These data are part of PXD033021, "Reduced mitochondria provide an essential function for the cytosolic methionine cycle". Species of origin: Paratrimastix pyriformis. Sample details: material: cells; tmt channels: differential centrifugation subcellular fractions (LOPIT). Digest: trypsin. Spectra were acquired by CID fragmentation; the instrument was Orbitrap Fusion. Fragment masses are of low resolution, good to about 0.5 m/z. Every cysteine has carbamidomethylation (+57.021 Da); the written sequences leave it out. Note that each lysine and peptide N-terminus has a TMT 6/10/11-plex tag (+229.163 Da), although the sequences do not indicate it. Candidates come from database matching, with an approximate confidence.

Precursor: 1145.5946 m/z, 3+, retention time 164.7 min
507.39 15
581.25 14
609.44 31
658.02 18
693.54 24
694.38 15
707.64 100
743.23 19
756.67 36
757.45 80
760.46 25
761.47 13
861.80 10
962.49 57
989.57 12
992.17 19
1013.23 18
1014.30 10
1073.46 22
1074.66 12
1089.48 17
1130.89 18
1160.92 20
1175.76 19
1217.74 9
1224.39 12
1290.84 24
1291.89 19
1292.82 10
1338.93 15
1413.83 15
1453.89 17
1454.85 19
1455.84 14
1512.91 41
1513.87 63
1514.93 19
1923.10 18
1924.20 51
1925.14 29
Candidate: IFHEEQFGPVVPICVYN(+0.98)SVQTPLDFIR
Match confidence: highly likely, 90%
Modified residues: deamidation on N17; Formula: C157[13C]4H241N36[15N]O44S; Mass error: +1.1 ppm; Intensity explained: 57%; Cleavages seen: 12 of 26; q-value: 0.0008; Neutral mass: 3433.762 Da; Order taken from the database: I1-E4, E5-Q6, P12-V15, S18-V19, Q20-T21, P22-R27
Interpreted peaks: b6(2+) at 507.39; b7(2+) at 581.25; b8(2+) or b3-18 at 609.44; b9(2+) at 658.02; b10(2+) at 707.64; b4 at 756.67; y6 at 760.46; y6 isotope at 761.47; y7 or b13(2+) at 861.80; y16(2+) at 962.49; y8 at 989.57; b16(2+) at 1073.46; b17(2+) at 1130.89; b7 at 1160.92; y10 at 1175.76; b8 at 1217.74; y11 at 1290.84; y11 isotope at 1291.89; b10 at 1413.83; y12 at 1453.89; y12 isotope at 1454.85; b11 at 1512.91; y16 at 1923.10